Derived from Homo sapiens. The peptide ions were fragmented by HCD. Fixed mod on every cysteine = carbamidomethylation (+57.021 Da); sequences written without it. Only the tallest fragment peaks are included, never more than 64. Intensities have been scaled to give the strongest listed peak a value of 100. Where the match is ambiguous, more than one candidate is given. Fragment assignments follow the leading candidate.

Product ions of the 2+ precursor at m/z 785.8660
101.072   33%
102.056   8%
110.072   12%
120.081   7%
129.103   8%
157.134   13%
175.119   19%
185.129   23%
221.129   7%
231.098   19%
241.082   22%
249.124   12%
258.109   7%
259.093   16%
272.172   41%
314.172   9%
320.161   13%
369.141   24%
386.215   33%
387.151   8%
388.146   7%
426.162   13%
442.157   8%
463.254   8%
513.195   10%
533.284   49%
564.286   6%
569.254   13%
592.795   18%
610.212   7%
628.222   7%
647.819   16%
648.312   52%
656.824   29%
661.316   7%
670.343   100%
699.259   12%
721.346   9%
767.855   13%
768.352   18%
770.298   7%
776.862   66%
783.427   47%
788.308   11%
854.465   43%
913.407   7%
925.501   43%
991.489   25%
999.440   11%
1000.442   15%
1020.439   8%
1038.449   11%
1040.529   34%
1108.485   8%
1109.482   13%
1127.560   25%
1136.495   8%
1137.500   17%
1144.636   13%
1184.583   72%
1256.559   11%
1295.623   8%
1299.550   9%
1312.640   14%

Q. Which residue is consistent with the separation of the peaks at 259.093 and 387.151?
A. Peak-to-peak difference 128.058; matches glutamine (Q), residue mass 128.059.

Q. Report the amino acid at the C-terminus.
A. R = arginine.

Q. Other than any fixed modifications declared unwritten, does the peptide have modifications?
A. No reportable modification.

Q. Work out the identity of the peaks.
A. 175.119 is y1 | 272.172 is y2 | 386.215 is y3 | 533.284 is y4 | 670.343 is y5 | 783.427 is y6 | 854.465 is y7 | 925.501 is y8 | 463.254 is y8++ | 1040.529 is y9 | 1127.560 is y10 | 564.286 is y10++ | 1184.583 is y11 | 592.795 is y11++ | 1312.640 is y12 | 656.824 is y12++ | 721.346 is y13++ | 259.093 is b2 | 387.151 is b3 | 788.308 is b8 | 1038.449 is b10 | 1299.550 is b12 | 1295.623 is y12-NH3 | 647.819 is y12-H2O++ | 648.312 is y12-NH3++ | 241.082 is b2-H2O | 369.141 is b3-H2O | 426.162 is b4-H2O | 513.195 is b5-H2O | 628.222 is b6-H2O | 699.259 is b7-H2O | 770.298 is b8-H2O | 1020.439 is b10-H2O | 102.056 is a1 | 231.098 is a2 | 776.862 is prec-H2O++ | 157.134 is internal-AL-CO | 185.129 is internal-AL | 258.109 is internal-EQ | 388.146 is internal-QGSD | 101.072 is imm. Q | 110.072 is imm. H | 120.081 is imm. F

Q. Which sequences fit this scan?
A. EEQGSDAALHFNPR
ID confidence: 99%

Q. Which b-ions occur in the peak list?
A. b2, b3, b8, b10 and b12.

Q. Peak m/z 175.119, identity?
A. m/z 175.119 = y1; the last residue (R), charge 1+.

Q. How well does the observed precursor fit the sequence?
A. Calculation gives m/z 785.8659, hence an error of +0.2 ppm.

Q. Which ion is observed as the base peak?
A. The peak at m/z 670.343 belongs to y5, i.e. the last 5 residues (HFNPR), charge 1+.